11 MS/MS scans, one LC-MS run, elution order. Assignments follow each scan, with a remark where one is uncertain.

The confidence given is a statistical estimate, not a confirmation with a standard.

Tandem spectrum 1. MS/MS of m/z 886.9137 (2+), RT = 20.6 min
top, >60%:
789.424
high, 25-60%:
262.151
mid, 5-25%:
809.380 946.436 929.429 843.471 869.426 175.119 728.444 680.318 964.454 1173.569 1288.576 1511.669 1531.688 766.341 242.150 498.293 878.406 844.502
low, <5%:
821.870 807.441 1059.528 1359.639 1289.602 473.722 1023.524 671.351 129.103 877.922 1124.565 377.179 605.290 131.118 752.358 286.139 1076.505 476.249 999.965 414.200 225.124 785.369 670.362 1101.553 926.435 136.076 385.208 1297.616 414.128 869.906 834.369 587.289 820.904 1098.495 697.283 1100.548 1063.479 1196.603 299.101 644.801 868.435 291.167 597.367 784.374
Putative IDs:
1. LQGDAN(deam)NLHGFEVDSR (98%)
Backbone bonds with an ion: 13 of 15
Residues whose order the peaks leave open: L1-Q2, G3-D4
Labelled peaks: 175.119 is y1, 225.124 is b2-17, 242.150 is b2, 262.151 is y2, 377.179 is y3, 414.200 is b4, 473.722 is y8^2, 476.249 is y4, 587.289 is y10^2, 605.290 is y5, 644.801 is y11^2, 680.318 is y12^2, 697.283 is b7-17, 752.358 is y6, 766.341 is y14^2, 809.380 is y7, 821.870 is y15-17^2, 877.922 is parent-18^2, 878.406 is parent-17^2, 929.429 is y8-17, 946.436 is y8, 964.454 is b9, 1059.528 is y9, 1173.569 is y10, 1288.576 is y11, 1359.639 is y12, 1511.669 is b14, 1531.688 is y14

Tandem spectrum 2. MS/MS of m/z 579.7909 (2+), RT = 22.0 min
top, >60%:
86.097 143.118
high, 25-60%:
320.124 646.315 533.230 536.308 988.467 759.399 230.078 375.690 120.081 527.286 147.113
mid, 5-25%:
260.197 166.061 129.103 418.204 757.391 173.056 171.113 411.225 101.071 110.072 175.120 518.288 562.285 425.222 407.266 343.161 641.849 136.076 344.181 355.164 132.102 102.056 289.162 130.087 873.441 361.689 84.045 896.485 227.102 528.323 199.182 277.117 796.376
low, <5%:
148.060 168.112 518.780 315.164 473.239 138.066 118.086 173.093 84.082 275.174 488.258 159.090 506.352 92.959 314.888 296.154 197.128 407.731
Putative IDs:
1. GLN(deam)NLLDENR (98%)
Backbone bonds with an ion: 8 of 9
Residues whose order the peaks leave open: G1-L2
Labelled peaks: 84.045 is E-18 immonium, 86.097 is L/I immonium, 102.056 is E immonium, 143.118 is a2, 171.113 is b2, 175.120 is y1, 230.078 is internal N(deam)N, 289.162 is y2, 343.161 is internal LN(deam)N, 418.204 is y3, 533.230 is y4, 646.315 is y5, 759.399 is y6, 873.441 is y7, 988.467 is y8

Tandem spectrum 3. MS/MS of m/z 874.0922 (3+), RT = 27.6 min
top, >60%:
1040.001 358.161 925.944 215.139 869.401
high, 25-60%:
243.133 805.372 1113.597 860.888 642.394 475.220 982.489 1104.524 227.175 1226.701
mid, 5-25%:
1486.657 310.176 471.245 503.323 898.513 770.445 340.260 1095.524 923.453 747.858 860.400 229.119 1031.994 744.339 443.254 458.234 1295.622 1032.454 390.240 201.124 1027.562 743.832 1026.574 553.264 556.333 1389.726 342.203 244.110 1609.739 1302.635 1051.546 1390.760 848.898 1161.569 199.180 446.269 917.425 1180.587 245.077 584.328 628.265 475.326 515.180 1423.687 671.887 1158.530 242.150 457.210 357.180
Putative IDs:
1. (ac)-TRLEDLLQDAQDEKEQLNEYK (99%)
Backbone bonds with an ion: 14 of 20
Residues whose order the peaks leave open: T1-L3, E15-L17, N18-E19, Y20-K21
Labelled peaks: 199.180 is internal LL-28, 201.124 is internal DL-28, 215.139 is internal LE-28, 227.175 is internal LL, 229.119 is internal DL, 242.150 is internal LQ, 243.133 is internal LE, 245.077 is internal ED, 310.176 is y2, 342.203 is internal DLL, 357.180 is internal LQD, 358.161 is internal LED, 471.245 is internal LEDL, 553.264 is y4, 747.858 is y12^2, 805.372 is y13^2, 860.400 is y14-18^2, 860.888 is y14-17^2, 869.401 is y14^2, 917.425 is y15-17^2, 923.453 is y7, 925.944 is y15^2, 982.489 is y16^2, 1040.001 is y17^2, 1051.546 is y8, 1095.524 is y18-18^2, 1104.524 is y18^2, 1180.587 is y9, 1295.622 is y10, 1423.687 is y11, 1609.739 is y13

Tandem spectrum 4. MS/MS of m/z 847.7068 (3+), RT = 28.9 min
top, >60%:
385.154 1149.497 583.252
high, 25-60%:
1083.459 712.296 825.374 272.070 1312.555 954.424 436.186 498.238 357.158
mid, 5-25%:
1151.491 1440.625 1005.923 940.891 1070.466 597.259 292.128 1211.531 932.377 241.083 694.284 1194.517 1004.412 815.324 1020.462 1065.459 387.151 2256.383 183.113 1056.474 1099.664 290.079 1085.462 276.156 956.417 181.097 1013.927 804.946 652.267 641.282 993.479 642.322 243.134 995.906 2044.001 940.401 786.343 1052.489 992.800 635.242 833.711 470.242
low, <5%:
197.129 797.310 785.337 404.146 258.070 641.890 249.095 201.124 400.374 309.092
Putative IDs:
1. C(cam)QLLQQHEEYQEELEFC(cam)EK as its M+1 isotope (55%)
2. Q(deam)C(cam)LLQQHEEYQEELEFC(cam)EK (25%)
3. other (20%)
Labelled peaks (first sequence): 243.134 is internal EL, 272.070 is b2-17, 276.156 is y2, 290.079 is internal C(cam)E, 292.128 is y4^2, 385.154 is b3-17, 387.151 is internal QEE, 436.186 is y3, 498.238 is b4-17, 583.252 is y4, 597.259 is y9-18^2, 694.284 is y5-18, 712.296 is y5, 785.337 is b12-17^2, 825.374 is y6, 940.401 is y14-18^2, 940.891 is y14-17^2, 954.424 is y7, 1004.412 is y15-18^2, 1020.462 is b8-17, 1065.459 is y8-18, 1083.459 is y8, 1149.497 is b9-17, 1194.517 is y9-17, 1211.531 is y9, 1312.555 is b10-17, 1440.625 is b11-17

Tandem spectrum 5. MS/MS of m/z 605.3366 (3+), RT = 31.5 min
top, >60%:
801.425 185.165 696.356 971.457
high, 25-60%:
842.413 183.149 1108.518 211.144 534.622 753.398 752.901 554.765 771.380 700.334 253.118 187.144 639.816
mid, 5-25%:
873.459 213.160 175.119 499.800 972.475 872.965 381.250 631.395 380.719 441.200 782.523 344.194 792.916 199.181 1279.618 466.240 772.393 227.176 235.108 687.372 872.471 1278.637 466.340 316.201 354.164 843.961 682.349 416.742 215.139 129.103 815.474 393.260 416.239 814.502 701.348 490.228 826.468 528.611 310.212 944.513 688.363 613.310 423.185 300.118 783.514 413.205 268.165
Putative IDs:
1. VLPLLGLHEAASFYQR (99%)
Backbone bonds with an ion: 12 of 15
Residues whose order the peaks leave open: V1-L2, G6-L7, Y14-Q15
Labelled peaks: 175.119 is y1, 183.149 is internal LP-28, 185.165 is a2, 199.181 is internal LL-28, 211.144 is internal LP, 213.160 is b2, 227.176 is internal LL, 235.108 is internal SF, 310.212 is b3, 381.250 is internal PLLG, 413.205 is y7-17^2, 466.240 is y3, 534.622 is y14^3, 554.765 is y9^2, 613.310 is y4, 631.395 is internal PLLGLH, 639.816 is y11^2, 696.356 is y12^2, 700.334 is y5, 752.901 is y13^2, 753.398 is y13^2+i, 771.380 is y6, 792.916 is y14-17^2, 801.425 is y14^2, 842.413 is y7, 971.457 is y8, 1108.518 is y9, 1278.637 is y11

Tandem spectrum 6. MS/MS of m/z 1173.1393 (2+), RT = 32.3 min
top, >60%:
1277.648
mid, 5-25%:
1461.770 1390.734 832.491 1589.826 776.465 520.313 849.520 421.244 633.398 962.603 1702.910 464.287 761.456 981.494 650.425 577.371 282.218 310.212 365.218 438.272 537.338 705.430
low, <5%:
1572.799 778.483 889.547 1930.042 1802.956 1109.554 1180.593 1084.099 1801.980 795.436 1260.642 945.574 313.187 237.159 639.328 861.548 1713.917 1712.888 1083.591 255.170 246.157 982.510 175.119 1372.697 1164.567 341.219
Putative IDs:
1. (ac)-M(ox)LLQVLQALPAQGESFTTLAR (90%)
Backbone bonds with an ion: 13 of 20
Residues whose order the peaks leave open: M1-L3, G13-E14, S15-L19
Labelled peaks: 175.119 is y1, 246.157 is y2, 313.187 is internal LQA, 341.219 is internal LQV, 639.328 is y12^2, 795.436 is y7, 981.494 is y9, 1109.554 is y10, 1180.593 is y11, 1277.648 is y12, 1390.734 is y13, 1461.770 is y14, 1572.799 is y15-17, 1589.826 is y15, 1702.910 is y16, 1801.980 is y17, 1930.042 is y18

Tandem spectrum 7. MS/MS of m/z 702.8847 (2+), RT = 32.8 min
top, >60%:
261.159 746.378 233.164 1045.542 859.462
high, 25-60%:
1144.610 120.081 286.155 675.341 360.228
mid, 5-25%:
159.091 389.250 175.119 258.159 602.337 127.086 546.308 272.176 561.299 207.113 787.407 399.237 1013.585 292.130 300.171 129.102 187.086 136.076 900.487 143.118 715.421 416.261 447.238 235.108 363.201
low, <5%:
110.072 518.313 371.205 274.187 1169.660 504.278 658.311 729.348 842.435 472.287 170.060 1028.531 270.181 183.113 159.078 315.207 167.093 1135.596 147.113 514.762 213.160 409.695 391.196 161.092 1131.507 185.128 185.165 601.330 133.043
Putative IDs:
1. FIVWLANGDTLR (99%)
Backbone bonds with an ion: 9 of 11
Residues whose order the peaks leave open: F1-I2, T10-L11
Labelled peaks: 120.081 is F immonium, 159.091 is W immonium, 175.119 is y1, 185.128 is internal LA, 185.165 is internal IV-28, 213.160 is internal IV, 233.164 is a2, 258.159 is internal VW-28, 261.159 is b2, 272.176 is internal WL-28, 286.155 is internal VW, 300.171 is internal WL, 360.228 is b3, 371.205 is internal WLA, 389.250 is y3, 399.237 is internal IVW, 504.278 is y4, 514.762 is y9-17^2, 518.313 is a4, 546.308 is b4, 561.299 is y5, 658.311 is y6-17, 675.341 is y6, 729.348 is y7-17, 746.378 is y7, 842.435 is y8-17, 859.462 is y8, 1045.542 is y9, 1144.610 is y10

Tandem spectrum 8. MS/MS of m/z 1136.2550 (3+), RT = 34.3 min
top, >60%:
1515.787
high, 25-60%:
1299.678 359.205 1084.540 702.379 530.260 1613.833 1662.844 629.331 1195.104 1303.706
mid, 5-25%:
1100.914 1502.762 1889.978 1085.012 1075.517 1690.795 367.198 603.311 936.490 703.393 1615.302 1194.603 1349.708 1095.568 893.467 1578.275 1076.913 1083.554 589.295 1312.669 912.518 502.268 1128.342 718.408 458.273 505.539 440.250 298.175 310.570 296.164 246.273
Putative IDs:
1. (carb)-M(ox)ITAAYVPLPTYHNLFPDSMTATQLLVPSR (90%)
Backbone bonds with an ion: 9 of 29
Residues whose order the peaks leave open: M1-V7, P8-L9, P10-T11, Y12-H13, N14-L15, P17-D18, S19-L26, P28-R30
Labelled peaks: 359.205 is y3, 458.273 is y4, 936.490 is y17-18^2, 1095.568 is y19^2, 1194.603 is y21^2, 1195.104 is y21^2+i, 1299.678 is y23^2, 1303.706 is y12, 1515.787 is y14, 1662.844 is y15, 1889.978 is y17

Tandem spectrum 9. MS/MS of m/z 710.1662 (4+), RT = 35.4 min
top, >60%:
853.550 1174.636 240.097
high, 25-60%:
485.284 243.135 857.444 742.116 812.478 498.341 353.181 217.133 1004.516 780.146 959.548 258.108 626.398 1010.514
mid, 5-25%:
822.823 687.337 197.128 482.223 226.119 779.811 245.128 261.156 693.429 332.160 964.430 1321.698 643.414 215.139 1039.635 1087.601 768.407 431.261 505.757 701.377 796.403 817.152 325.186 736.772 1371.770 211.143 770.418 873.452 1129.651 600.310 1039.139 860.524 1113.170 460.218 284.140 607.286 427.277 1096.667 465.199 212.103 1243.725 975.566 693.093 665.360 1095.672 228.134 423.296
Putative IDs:
1. EQLELFQNIRPLFINKPLIVVANK as its M+1 isotope (80%)
2. other (20%)
Labelled peaks: 240.097 is b2-18, 258.108 is b2, 261.156 is y2, 353.181 is b3-18, 423.296 is internal PLIV, 427.277 is y8^2, 431.261 is y4, 482.223 is b4-18, 643.414 is y6, 693.093 is y18^3, 693.429 is y18^3+i, 742.116 is y19^3, 779.811 is y20^3, 780.146 is y20^3+i, 822.823 is y21^3, 853.550 is y8, 860.524 is y22^3, 1039.139 is y18^2, 1039.635 is y18^2+i

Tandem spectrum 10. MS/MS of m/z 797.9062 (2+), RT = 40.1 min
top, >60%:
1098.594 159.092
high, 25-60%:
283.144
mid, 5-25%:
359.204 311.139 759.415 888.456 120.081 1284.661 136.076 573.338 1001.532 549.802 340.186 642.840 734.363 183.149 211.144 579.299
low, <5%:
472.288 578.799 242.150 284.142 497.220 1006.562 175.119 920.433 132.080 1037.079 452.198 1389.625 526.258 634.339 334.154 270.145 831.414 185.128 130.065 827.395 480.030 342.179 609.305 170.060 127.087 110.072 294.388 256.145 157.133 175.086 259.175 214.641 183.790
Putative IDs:
1. YFWPLEWTIPSR (99%)
Backbone bonds with an ion: 9 of 11
Residues whose order the peaks leave open: Y1-F2, P10-S11
Labelled peaks: 120.081 is F immonium, 136.076 is Y immonium, 159.092 is W immonium, 175.119 is y1, 183.149 is internal PL-28, 211.144 is internal PL, 283.144 is a2, 311.139 is b2, 334.154 is internal FW, 340.186 is internal PLE, 342.179 is y3-17, 359.204 is y3, 472.288 is y4, 497.220 is b3, 549.802 is y9^2, 573.338 is y5, 642.840 is y10^2, 759.415 is y6, 888.456 is y7, 1001.532 is y8, 1098.594 is y9, 1284.661 is y10

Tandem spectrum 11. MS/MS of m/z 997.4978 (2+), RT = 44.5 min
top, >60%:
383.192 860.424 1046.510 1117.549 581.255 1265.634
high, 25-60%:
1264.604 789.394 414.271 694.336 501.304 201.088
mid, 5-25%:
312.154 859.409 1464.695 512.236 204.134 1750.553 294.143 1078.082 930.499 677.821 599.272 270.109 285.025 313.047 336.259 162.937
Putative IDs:
1. QSLAESLFAWAC(cam)QSPLGK as its M+1 isotope (90%)
Backbone bonds with an ion: 8 of 17
Residues whose order the peaks leave open: Q1-L7, C12-Q13, P15-L16, G17-K18
Labelled peaks: 201.088 is internal AE, 204.134 is y2, 312.154 is b3-17, 383.192 is b4-17, 414.271 is y4, 501.304 is y5, 512.236 is b5-17, 599.272 is b6-17, 789.394 is y7, 860.424 is y8, 1046.510 is y9, 1117.549 is y10, 1264.604 is y11

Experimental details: Species sampled: Homo sapiens. Experimental condition: run type: fraction series; strain: MHCC97H; material: cells; health: hepatocellular carcinoma; method: Q Exactive, data-dependent LC-MS/MS; fraction: fraction 21. Fragmentation by HCD.